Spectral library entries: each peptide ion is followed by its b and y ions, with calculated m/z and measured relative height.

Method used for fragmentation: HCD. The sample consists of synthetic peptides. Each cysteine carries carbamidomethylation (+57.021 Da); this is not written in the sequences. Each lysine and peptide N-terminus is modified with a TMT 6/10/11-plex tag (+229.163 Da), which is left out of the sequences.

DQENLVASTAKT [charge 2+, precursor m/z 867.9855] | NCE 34
[716.341,999] (b4)
[829.425,968] (b5)
[345.197,905] (b1)
[928.494,812] (b6)
[807.477,749] (y6)
[808.456,718] (b11++)
[999.531,562] (b7)
[602.298,531] (b3)
[473.256,375] (b2)
[477.323,375] (y2)
[736.440,375] (y5)
[548.361,343] (y3)
[906.546,343] (y7)
[649.408,281] (y4)
[1086.563,156] (b8)
[1133.673,156] (y9)
[1019.630,125] (y8)
[1258.648,94] (b10)
[1262.715,94] (y10)
[1390.774,94] (y11)

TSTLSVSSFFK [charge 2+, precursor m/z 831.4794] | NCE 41
[719.414,999] (b5)
[376.276,979] (y1)
[519.298,949] (b3)
[632.382,669] (b4)
[331.218,619] (b1)
[418.250,579] (b2)
[523.344,559] (y2)
[844.477,490] (y5)
[757.445,330] (y4)
[670.413,300] (y3)
[905.514,280] (b7)
[818.482,260] (b6)
[1030.577,240] (y7)
[992.546,170] (b8)
[943.545,150] (y6)
[1139.615,80] (b9)
[1143.661,70] (y8)
[1331.741,60] (y10)
[1244.709,40] (y9)
[1286.683,20] (b10)

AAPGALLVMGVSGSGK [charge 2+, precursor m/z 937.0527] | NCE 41
[301.207,999] (b1)
[372.244,739] (b2)
[376.276,729] (y1)
[597.356,400] (b5)
[664.383,360] (y5)
[710.440,360] (b6)
[951.513,280] (y8)
[820.473,270] (y7)
[823.524,260] (b7)
[577.351,210] (y4)
[433.297,180] (y2)
[1050.582,150] (y9)
[526.319,140] (b4)
[922.592,130] (b8)
[520.329,110] (y3)
[763.451,100] (y6)
[1163.666,60] (y10)
[469.297,50] (b3)
[1110.654,50] (b10)
[1501.861,50] (y14)
[1209.723,40] (b11)
[674.397,30] (y12++)

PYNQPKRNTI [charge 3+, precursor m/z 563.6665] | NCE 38
[604.329,999] (b3)
[543.335,856] (y7++)
[593.853,714] (b6++)
[490.286,571] (b2)
[732.388,571] (b4)
[479.306,285] (y6++)
[681.888,285] (y9++)
[233.150,143] (y2)
[600.357,143] (y8++)

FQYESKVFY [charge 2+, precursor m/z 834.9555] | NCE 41
[505.297,999] (b2)
[377.239,769] (b1)
[797.403,709] (b4)
[668.361,400] (b3)
[884.435,370] (b5)
[621.350,350] (b6++)
[872.508,230] (y5)
[1001.551,130] (y6)
[785.476,120] (y4)
[1164.614,90] (y7)
[670.884,60] (b7++)
[1292.672,50] (y8)
[329.150,20] (y2)

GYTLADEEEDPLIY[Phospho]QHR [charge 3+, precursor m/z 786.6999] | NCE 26
[503.747,999] (y7++)
[1006.487,350] (y7)
[683.266,310] (y4)
[1352.605,310] (b10)
[850.451,240] (b6)
[735.424,230] (b5)
[561.261,210] (y8++)
[796.350,210] (y5)
[979.493,190] (b7)
[664.387,160] (b4)
[909.434,100] (y6)
[1108.536,100] (b8)
[1121.514,90] (y8)
[440.236,70] (y3)
[551.303,70] (b3)
[1237.579,70] (b9)
[625.782,60] (y9++)
[175.119,50] (y1)
[312.178,50] (y2)
[398.679,50] (y5++)
[450.255,40] (b2)
[342.137,30] (y4++)
[690.303,30] (y10++)
[1250.557,30] (y9)
[455.221,20] (y6++)
[812.338,20] (y12++)